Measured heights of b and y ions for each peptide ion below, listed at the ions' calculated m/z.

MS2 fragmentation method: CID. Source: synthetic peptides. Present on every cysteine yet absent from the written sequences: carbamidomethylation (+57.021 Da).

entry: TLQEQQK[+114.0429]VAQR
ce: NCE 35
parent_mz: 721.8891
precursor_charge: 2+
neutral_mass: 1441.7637
MZ: [374.2146, 473.2831, 614.8233, 1069.5636, 971.5381, 1100.5807, 715.4210, 843.4796, 303.1775, 970.4952, 472.2402, 1140.6007, 671.3653, 600.2988, 1268.6593, 343.1976, 550.7940, 1228.6393, 634.8333, 215.1390, 358.2141, 728.3574]
I: [1.000, 0.880, 0.700, 0.680, 0.620, 0.520, 0.510, 0.490, 0.340, 0.340, 0.260, 0.220, 0.210, 0.190, 0.150, 0.120, 0.090, 0.070, 0.060, 0.020, 0.020, 0.020]
assignment: ["y3", "y4", "y9++", "b8", "y7", "y8", "y5", "y6", "y2", "b7", "b4", "b9", "y10++", "b5", "b10", "b3", "y8++", "y9", "b10++", "b2", "y5++", "b6"]

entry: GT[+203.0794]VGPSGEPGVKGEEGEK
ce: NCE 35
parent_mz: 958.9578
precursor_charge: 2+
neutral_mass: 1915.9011
MZ: [1029.5211, 728.8494, 778.3835, 648.2835, 700.3386, 776.3785, 702.3304, 462.2195, 1399.6699, 1456.6914, 333.1768, 932.4683, 1269.6321, 885.9050, 1215.5852, 1584.7388, 1455.6962, 1555.7599, 591.2620, 759.3519, 821.3837, 875.4469, 888.3945, 1141.5371, 1158.5637, 1326.6536, 1770.8029, 362.1558, 466.7378, 615.2985]
I: [1.000, 0.510, 0.480, 0.290, 0.280, 0.140, 0.130, 0.110, 0.110, 0.110, 0.090, 0.080, 0.070, 0.060, 0.060, 0.060, 0.050, 0.030, 0.020, 0.020, 0.020, 0.020, 0.020, 0.020, 0.020, 0.020, 0.020, 0.010, 0.010, 0.010]
assignment: ["y10", "y15++", "y16++", "y6", "y14++", "y7", "b6", "y4", "y14", "y15", "y3", "y9", "b12", "b17++", "y12", "b15", "b14", "y16", "y5", "b7", "b16++", "y8", "b8", "b11", "y11", "b13", "b17", "b2", "y9++", "b5"]

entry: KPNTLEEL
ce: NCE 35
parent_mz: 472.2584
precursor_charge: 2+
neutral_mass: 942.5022
MZ: [812.4149, 683.3723, 406.7111, 554.3297, 261.1445, 390.1871, 441.2456, 226.1550, 342.1898, 718.3618, 340.1979, 503.2711, 604.3188]
I: [1.000, 0.650, 0.410, 0.210, 0.140, 0.070, 0.060, 0.050, 0.030, 0.030, 0.020, 0.020, 0.020]
assignment: ["b7", "b6", "b7++", "b5", "y2", "y3", "b4", "b2", "b6++", "y6", "b3", "y4", "y5"]

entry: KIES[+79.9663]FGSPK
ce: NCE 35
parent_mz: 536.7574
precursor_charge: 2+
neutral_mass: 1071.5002
MZ: [244.1656, 829.3492, 944.4125, 702.2858, 371.2289, 331.1976, 388.2191, 831.3284, 242.1863, 742.3171, 926.4019, 472.7099, 685.2957, 194.6132, 343.1515, 351.6465, 415.1782, 463.7046]
I: [1.000, 0.700, 0.570, 0.450, 0.430, 0.390, 0.220, 0.210, 0.170, 0.170, 0.170, 0.110, 0.090, 0.040, 0.040, 0.020, 0.020, 0.010]
assignment: ["y2", "b7", "y8", "y6", "b3", "y3", "y4", "y7", "b2", "b6", "b8", "y8++", "b5", "y4++", "b5++", "y6++", "b7++", "b8++"]

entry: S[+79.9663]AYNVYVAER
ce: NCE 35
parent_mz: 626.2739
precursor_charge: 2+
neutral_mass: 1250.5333
MZ: [637.3304, 615.2174, 850.4418, 375.1987, 474.2671, 304.1616, 402.1061, 736.3988, 516.1490, 877.3492, 507.2562, 778.2808, 1013.5051, 425.7245, 1077.4288, 239.0428, 948.3863, 542.7747]
I: [1.000, 0.570, 0.470, 0.400, 0.290, 0.240, 0.200, 0.170, 0.080, 0.080, 0.070, 0.060, 0.050, 0.040, 0.030, 0.020, 0.020, 0.010]
assignment: ["y5", "b5", "y7", "y3", "y4", "y2", "b3", "y6", "b4", "b7", "y8++", "b6", "y8", "y7++", "b9", "b2", "b8", "y9++"]

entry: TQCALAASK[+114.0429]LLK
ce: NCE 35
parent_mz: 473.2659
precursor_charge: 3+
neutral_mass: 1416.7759
MZ: [594.8421, 461.1813, 387.2476, 702.4509, 773.4880, 645.3025, 574.2654, 422.7662, 260.1969, 230.1135, 373.2809, 514.8268, 615.4188, 636.3425, 351.7291, 716.3396, 147.1128, 844.5251, 579.8004, 390.1442, 523.2584, 658.8714, 803.3716, 308.2130, 957.6091, 187.1441, 479.3082, 1158.5936]
I: [1.000, 0.750, 0.440, 0.430, 0.400, 0.360, 0.340, 0.290, 0.260, 0.250, 0.250, 0.220, 0.210, 0.180, 0.170, 0.160, 0.140, 0.130, 0.100, 0.050, 0.050, 0.040, 0.030, 0.020, 0.020, 0.010, 0.010, 0.010]
assignment: ["y10++", "b4", "y6++", "y5", "y6", "b6", "b5", "y7++", "y2", "b2", "y3", "y9++", "y4", "b11++", "y5++", "b7", "y1", "y7", "b10++", "b3", "b9++", "y11++", "b8", "y4++", "y8", "y3++", "y8++", "b10"]

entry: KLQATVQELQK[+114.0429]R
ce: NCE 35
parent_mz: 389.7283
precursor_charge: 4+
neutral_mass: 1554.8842
MZ: [449.7533, 458.2540, 507.7882, 372.5438, 329.7034, 441.2820, 305.8384, 476.6037, 338.8612, 545.3154, 542.3297, 271.6685, 417.2568, 370.2449, 175.1190, 558.3120, 641.3981, 321.2027, 506.2953, 263.1522, 273.1613, 242.1863, 209.1321, 394.2247, 396.2228, 438.9090, 185.6261, 221.1446, 570.3246, 658.3995]
I: [1.000, 0.690, 0.380, 0.310, 0.250, 0.240, 0.230, 0.220, 0.200, 0.200, 0.190, 0.170, 0.130, 0.110, 0.090, 0.090, 0.080, 0.070, 0.070, 0.040, 0.040, 0.030, 0.020, 0.020, 0.020, 0.020, 0.010, 0.010, 0.010, 0.010]
assignment: ["b8++", "y6++", "y7++", "y8+++", "y4++", "b4", "y6+++", "y11+++", "y7+++", "y3", "b5", "b5++", "y2", "b3", "y1", "y8++", "b6", "b6++", "b9++", "y5+++", "y3++", "b2", "y2++", "y5++", "y9+++", "y10+++", "b3++", "b4++", "b10++", "y4"]